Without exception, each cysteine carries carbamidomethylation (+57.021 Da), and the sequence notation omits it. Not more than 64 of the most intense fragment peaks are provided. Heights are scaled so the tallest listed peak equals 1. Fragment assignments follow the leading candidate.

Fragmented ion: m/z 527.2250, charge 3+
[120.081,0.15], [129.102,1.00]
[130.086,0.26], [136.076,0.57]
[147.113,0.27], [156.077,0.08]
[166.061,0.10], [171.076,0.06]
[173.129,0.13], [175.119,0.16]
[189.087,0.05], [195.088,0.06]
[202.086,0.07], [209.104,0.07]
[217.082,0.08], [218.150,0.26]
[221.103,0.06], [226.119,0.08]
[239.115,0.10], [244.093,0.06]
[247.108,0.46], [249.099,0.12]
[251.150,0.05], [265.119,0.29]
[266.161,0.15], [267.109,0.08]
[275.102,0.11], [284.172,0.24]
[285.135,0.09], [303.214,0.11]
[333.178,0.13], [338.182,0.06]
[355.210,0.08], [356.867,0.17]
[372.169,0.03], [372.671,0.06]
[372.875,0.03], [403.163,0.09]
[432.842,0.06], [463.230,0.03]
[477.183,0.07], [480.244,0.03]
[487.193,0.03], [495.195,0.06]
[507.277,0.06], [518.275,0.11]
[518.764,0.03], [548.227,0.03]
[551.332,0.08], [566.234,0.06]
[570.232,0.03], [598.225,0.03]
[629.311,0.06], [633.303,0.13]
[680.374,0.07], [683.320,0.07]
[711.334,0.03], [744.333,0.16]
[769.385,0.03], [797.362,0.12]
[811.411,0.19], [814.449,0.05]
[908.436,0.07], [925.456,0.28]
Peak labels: 120.081 (immonium F) | 129.102 (y1-18) | 130.086 (y1-17) | 147.113 (y1) | 218.150 (y2) | 239.115 (a2) | 249.099 (b2-18) | 267.109 (b2) | 275.102 (b6-17^2) | 333.178 (y3) | 477.183 (b5-18) | 480.244 (y4) | 495.195 (b5) | 548.227 (b6-18) | 566.234 (b6) | 711.334 (y7)
Proposed peptides:
1. EHGNGASDTGSSFDAK, very strong, 99%
Modifications: none
Error: -0.9 ppm
Source protein: KaiC-like domain-containing protein (TDE_1050, Q73NV2)
Position in protein: 205-220
Protein's organism: Treponema denticola
Neutral mass: 1578.653 Da
Residues the ladder does not order: E1-H2, G3-G5, S7-T9, G10-S12

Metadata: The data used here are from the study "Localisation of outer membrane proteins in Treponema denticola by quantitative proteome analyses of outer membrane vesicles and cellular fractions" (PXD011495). Organism(s): Treponema denticola ATCC 35405. Sample conditions: strain: ATCC 35405. The peptides result from digestion with trypsin. The instrument in this experiment was Q Exactive.